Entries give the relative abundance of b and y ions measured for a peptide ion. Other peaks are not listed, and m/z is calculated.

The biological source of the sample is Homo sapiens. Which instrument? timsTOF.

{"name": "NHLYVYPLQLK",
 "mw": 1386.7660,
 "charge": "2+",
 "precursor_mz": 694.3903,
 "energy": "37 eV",
 "mass_to_charge": [1023.587, 365.193, 790.388, 860.524, 252.109, 528.257, 598.392, 627.325, 501.340, 1136.671, 761.456],
 "abundance": [100, 98, 83, 73, 71, 67, 64, 59, 49, 34, 20],
 "label": ["y8", "b3", "b6", "y7", "b2", "b4", "y5", "b5", "y4", "y9", "y6"]}

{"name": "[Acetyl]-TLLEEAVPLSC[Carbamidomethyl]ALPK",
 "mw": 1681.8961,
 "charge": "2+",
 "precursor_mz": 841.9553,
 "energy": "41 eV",
 "mass_to_charge": [675.349, 788.433, 244.166, 895.477, 699.356, 357.250],
 "abundance": [100, 100, 70, 64, 52, 39],
 "label": ["y6", "y7", "y2", "b8", "b6", "y3"]}

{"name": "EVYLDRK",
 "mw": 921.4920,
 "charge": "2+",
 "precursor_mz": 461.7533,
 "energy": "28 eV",
 "mass_to_charge": [694.388, 531.325, 418.241, 505.266, 392.182, 303.214, 793.457, 776.394, 229.118],
 "abundance": [100, 82, 36, 31, 29, 29, 24, 16, 14],
 "label": ["y5", "y4", "y3", "b4", "b3", "y2", "y6", "b6", "b2"]}

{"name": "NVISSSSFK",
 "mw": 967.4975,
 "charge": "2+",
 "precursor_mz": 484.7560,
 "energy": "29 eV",
 "mass_to_charge": [642.309, 755.393, 414.235, 327.203, 381.213, 468.245, 501.267, 214.119, 294.181, 854.462, 675.331, 555.277],
 "abundance": [100, 95, 77, 47, 44, 39, 33, 32, 29, 24, 17, 12],
 "label": ["y6", "y7", "b4", "b3", "y3", "y4", "b5", "b2", "y2", "y8", "b7", "y5"]}

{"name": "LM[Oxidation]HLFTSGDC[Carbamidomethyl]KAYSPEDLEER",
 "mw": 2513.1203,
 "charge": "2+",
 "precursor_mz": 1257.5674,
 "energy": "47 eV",
 "mass_to_charge": [1611.696, 1137.506, 658.338, 661.315, 903.439, 1018.466, 546.288, 1496.669],
 "abundance": [100, 92, 87, 59, 58, 57, 45, 44],
 "label": ["y13", "y9", "b5", "y5", "b8", "b9", "y4", "y12"]}

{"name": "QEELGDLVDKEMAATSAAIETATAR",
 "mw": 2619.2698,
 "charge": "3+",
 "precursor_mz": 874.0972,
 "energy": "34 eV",
 "mass_to_charge": [648.331, 761.415, 1051.502, 546.288, 930.438, 694.324, 387.151, 765.361, 832.452, 519.289, 628.804, 1188.068, 682.846, 1458.678, 990.521, 246.156, 1246.613, 986.980, 581.807, 811.414, 903.489, 1117.570, 617.325, 884.436, 918.462, 894.920, 868.928, 418.241, 729.843, 258.108, 1091.569, 500.235, 859.401, 347.204, 815.885, 975.004, 1061.028, 1223.586, 1137.544, 1102.025, 1182.092, 1529.715, 1162.606, 999.463, 785.368],
 "abundance": [100, 88, 78, 77, 64, 63, 57, 52, 52, 51, 50, 48, 46, 45, 43, 43, 41, 41, 40, 39, 38, 38, 38, 38, 37, 37, 36, 35, 35, 35, 35, 33, 33, 30, 28, 26, 22, 22, 21, 19, 16, 14, 13, 13, 9],
 "label": ["y6", "y7", "b20++", "y11++", "b18++", "b12++", "b3", "b14++", "y8", "y5", "b11++", "b23++", "y14++", "b13", "y10", "y2", "y24++", "b19++", "y12++", "y16++", "y9", "y22++", "y13++", "b8", "y18++", "b17++", "y17++", "y4", "b13++", "b2", "y11", "b4", "b16++", "y3", "b15++", "y19++", "y21++", "b24++", "b22++", "b21++", "y23++", "b14", "y12", "b9", "b7"]}

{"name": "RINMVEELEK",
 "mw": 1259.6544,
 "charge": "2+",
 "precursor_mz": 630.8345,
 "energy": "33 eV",
 "mass_to_charge": [743.387, 1114.556, 515.276, 518.282, 647.325, 384.235, 614.344, 276.155, 872.429, 985.514, 877.434, 389.239],
 "abundance": [100, 94, 60, 45, 37, 36, 26, 24, 20, 20, 19, 17],
 "label": ["b6", "b9", "b4", "y4", "y5", "b3", "b5", "y2", "b7", "b8", "y7", "y3"]}

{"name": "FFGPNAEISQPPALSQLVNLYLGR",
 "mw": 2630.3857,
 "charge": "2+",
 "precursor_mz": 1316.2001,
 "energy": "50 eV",
 "mass_to_charge": [1540.885, 963.457, 735.415, 834.483, 634.298, 1075.626, 763.341, 1091.516, 876.425, 563.261, 1275.742],
 "abundance": [100, 85, 79, 70, 49, 47, 42, 40, 38, 30, 30],
 "label": ["y14", "b9", "y6", "y7", "b6", "y9", "b7", "b10", "b8", "b5", "y11"]}

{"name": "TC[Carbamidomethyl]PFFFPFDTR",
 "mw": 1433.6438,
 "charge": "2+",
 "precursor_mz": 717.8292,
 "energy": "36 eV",
 "mass_to_charge": [1173.573, 276.167, 635.315, 1076.520, 929.452, 359.138, 782.383, 800.344, 262.086, 506.207, 653.275, 897.396, 538.262],
 "abundance": [100, 99, 84, 76, 53, 49, 45, 42, 38, 32, 25, 20, 18],
 "label": ["y9", "y2", "y5", "y8", "y7", "b3", "y6", "b6", "b2", "b4", "b5", "b7", "y4"]}

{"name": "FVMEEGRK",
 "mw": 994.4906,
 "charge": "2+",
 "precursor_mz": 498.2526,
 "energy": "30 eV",
 "mass_to_charge": [749.361, 360.235, 489.278, 618.321, 848.429, 507.227, 247.144, 849.392, 303.214],
 "abundance": [100, 30, 26, 24, 24, 23, 20, 17, 10],
 "label": ["y6", "y3", "y4", "y5", "y7", "b4", "b2", "b7", "y2"]}

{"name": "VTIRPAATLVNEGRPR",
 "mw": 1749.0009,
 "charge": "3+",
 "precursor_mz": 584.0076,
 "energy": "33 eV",
 "mass_to_charge": [414.228, 272.172, 307.672, 511.821, 485.294, 640.857, 739.926, 355.221, 556.812, 243.151, 788.452, 470.770, 614.337, 470.309, 728.380, 709.436, 364.694, 428.273, 810.483, 638.398, 827.448, 1183.654, 923.567, 1022.636],
 "abundance": [100, 60, 55, 54, 46, 44, 41, 39, 38, 36, 36, 30, 23, 22, 22, 20, 19, 19, 16, 15, 15, 14, 13, 11],
 "label": ["y7++", "y2", "y5++", "b10++", "y4", "y12++", "b14++", "b7++", "y10++", "y4++", "b15++", "y8++", "y5", "b4", "y6", "b7", "y6++", "y3", "b8", "b6", "y7", "y11", "b9", "b10"]}